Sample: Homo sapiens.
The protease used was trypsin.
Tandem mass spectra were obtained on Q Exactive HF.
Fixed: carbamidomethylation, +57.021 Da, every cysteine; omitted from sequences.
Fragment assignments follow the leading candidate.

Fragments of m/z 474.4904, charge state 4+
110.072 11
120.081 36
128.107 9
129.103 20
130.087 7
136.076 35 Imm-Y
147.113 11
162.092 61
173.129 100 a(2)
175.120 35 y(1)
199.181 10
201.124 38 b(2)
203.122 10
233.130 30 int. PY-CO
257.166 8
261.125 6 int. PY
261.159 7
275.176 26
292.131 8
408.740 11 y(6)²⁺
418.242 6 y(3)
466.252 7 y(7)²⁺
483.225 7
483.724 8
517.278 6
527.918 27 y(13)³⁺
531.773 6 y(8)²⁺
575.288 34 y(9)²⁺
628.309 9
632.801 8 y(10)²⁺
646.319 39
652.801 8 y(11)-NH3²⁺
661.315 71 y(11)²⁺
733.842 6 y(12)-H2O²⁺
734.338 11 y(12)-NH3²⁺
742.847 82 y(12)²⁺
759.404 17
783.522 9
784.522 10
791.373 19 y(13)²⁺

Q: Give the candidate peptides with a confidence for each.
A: SILPYGDSMDRIEKDR (confidence 99%)

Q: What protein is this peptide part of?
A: Collagen alpha-1(XVII) chain (COL17A1, Q9UMD9), residues 508 to 523.

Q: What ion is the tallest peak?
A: m/z 173.129: a(2), the first 2 residues (SI), charge 1+, minus CO.

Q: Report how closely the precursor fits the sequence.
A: With a calculated m/z of 474.4886, the error comes to +3.7 ppm.

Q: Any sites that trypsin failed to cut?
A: 2, C-terminal to R11 and K14.